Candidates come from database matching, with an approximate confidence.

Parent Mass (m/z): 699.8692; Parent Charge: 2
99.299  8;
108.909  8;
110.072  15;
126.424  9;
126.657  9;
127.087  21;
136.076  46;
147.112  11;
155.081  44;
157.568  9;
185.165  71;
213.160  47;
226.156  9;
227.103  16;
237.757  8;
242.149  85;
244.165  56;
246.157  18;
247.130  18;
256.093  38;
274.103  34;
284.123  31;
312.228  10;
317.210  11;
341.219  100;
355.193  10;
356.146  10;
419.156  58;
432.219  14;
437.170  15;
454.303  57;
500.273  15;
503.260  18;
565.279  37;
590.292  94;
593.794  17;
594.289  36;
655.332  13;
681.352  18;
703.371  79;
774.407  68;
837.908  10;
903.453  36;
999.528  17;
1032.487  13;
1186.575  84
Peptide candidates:
- LVGPEEALSAGEAR (confidence 99%)
Error: +6.3 ppm | Explained intensity: 49% | Backbone bonds with an ion: 10 of 13 | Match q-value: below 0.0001 | From protein: Multifunctional procollagen lysine hydroxylase and glycosyltransferase LH3 (Plod3, Q9R0E1) | Residues: 362-375 | Order taken from the database: L1-V2, G11-E12, A13-R14
Annotated peaks:
y6: 590.292
y12: 1186.575
y7: 703.371
a2: 185.165
y8: 774.407
b2: 213.160
internal GP: 155.081
y11++: 565.279
y9: 903.453
internal GPE: 284.123
internal GP-CO: 127.087
y5: 503.260
y2: 246.157
y12++: 593.794
internal PE: 227.103
y4: 432.219
y10: 1032.487
internal PEE: 356.146

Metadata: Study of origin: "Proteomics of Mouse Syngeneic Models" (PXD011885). Sample origin: Mus musculus. Ten commonly used mouse syngeneic tumor models were characterised by proteomics, alongside genomics and transcriptomics, to compare them with human tumors for immuno-oncology model selection. Cells grown in vitro and tumors grown in immunocompetent strain-matched mice were split into membrane-enriched and soluble fractions. These runs are membrane fractions, one per model. Conditions of this sample: strain: CT26; tumor type: colorectal cancer; extract: membrane-enriched fraction. Proteolytic enzyme: trypsin. Which instrument and fragmentation? Q Exactive and HCD.